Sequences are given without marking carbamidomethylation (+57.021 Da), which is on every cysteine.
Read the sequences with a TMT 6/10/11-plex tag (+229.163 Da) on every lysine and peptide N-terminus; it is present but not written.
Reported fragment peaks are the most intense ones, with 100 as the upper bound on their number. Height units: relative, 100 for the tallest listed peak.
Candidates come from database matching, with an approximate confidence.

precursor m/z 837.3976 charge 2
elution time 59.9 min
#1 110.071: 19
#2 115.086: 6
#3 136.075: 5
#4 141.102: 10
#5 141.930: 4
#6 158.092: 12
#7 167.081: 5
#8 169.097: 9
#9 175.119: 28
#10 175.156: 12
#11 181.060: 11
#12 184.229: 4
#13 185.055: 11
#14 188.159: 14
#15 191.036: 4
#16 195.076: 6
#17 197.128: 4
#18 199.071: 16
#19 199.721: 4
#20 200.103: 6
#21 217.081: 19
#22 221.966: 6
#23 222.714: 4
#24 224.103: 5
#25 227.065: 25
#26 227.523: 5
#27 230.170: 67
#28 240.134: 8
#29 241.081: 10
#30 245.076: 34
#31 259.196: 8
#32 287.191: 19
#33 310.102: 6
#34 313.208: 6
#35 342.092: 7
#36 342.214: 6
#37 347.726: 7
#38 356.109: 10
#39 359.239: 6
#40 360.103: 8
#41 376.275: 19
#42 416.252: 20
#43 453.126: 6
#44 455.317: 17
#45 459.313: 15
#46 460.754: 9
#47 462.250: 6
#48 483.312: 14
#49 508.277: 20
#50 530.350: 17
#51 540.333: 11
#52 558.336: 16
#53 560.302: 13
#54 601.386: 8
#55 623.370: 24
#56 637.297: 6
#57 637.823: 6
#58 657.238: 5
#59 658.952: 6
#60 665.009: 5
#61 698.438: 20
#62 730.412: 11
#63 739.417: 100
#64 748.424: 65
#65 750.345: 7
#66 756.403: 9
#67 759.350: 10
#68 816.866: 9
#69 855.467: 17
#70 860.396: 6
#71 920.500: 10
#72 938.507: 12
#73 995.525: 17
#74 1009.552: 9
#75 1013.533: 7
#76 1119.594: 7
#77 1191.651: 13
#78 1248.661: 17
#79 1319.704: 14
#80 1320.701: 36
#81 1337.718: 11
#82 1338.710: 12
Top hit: GPVGT[Phospho]VS[Phospho]EAQLAR, 99%
PTMs: phosphorylation on T5 and phosphorylation on S7; Calculated monoisotopic mass: 1672.7790 Da; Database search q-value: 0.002; From protein: Myoferlin (MYOF, Q9NZM1); Organism: Homo sapiens; Stretches of unproven order: P2-V3, T5-E8, A9-Q10, L11-A12
Assignments:
158.09  y1-NH3
175.12  y1
230.17  tag ion
259.20  a1
287.19  b1
342.21  y3-NH3
359.24  y3
455.32  a3
483.31  b3
540.33  b4
558.34  y5
623.37  b5-H3PO4
756.40  y7-H3PO4
855.47  y8-H3PO4

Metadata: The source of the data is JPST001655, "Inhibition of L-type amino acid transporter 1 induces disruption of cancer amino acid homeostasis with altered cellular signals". The sample was prepared from Homo sapiens. Phosphoproteomics of three human biliary tract cancer cell lines treated briefly with the LAT1 inhibitor JPH203 versus untreated controls. Cells were treated for 15 or 30 minutes to find immediate phosphorylation signaling changes. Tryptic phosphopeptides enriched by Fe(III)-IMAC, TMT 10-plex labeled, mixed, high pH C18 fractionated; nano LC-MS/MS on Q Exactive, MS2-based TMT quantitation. Enzyme used for proteolysis: trypsin. Measurements were performed with Q Exactive as the instrument.